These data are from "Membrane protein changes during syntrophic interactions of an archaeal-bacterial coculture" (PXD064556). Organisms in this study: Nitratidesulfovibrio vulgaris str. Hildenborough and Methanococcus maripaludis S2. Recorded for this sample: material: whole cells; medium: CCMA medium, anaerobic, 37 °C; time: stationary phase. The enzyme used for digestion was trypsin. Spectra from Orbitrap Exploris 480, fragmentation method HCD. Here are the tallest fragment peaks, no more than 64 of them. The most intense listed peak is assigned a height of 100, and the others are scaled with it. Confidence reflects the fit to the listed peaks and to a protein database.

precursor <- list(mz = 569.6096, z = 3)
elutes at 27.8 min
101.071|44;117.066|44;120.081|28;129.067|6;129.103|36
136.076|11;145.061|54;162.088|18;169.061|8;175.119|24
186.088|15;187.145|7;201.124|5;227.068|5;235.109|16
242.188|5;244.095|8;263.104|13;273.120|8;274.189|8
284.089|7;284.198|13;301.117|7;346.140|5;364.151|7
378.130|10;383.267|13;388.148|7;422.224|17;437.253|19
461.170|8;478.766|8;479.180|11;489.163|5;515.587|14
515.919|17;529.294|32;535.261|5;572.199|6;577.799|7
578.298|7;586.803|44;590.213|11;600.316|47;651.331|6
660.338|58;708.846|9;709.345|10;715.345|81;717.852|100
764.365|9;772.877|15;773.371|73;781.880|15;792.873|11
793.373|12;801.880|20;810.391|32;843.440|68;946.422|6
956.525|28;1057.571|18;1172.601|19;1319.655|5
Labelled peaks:
y1 +R	175.119
y2 +V	274.189
y3 +Y	437.253
y4 +Y	600.316
y5 +D	715.345
y6 +K	843.440
y6++	422.224
y7 +L	956.525
y7++	478.766
y8 +T	1057.571
y8++	529.294
y9 +D	1172.601
y9++	586.803
y10++ +F	660.338
y11++ +D	717.852
y12++ +Q	781.880
y13++ +G	810.391
b2 +SG	145.061
b3 +Q	273.120
b4 +D	388.148
y9-H2O++	577.799
y10-H2O++	651.331
y11-H2O++	708.846
y11-NH3++	709.345
y12-H2O++	772.877
y12-NH3++	773.371
y13-NH3++	801.880
a2	117.066
internal GQ	186.088
internal DF-CO	235.109
internal LK	242.188
internal QD	244.095
internal DF	263.104
internal GQD	301.117
internal FDT-H2O	346.140
internal FDT	364.151
internal DFD	378.130
internal DFDT	479.180
Q immonium	101.071
F immonium	120.081
Y immonium	136.076
y9-H2O++ 13C	578.298
Proposed peptide: SGQDFDTLKDYYVR - almost certain
PTMs: none | Molecular formula: C76H111N19O26 | Monoisotopic mass: 1705.7948 Da | Precursor mass error: +7.1 ppm | Bond coverage: 13 of 13 | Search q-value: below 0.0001 | Species: Nitratidesulfovibrio vulgaris | Stretches of unproven order: none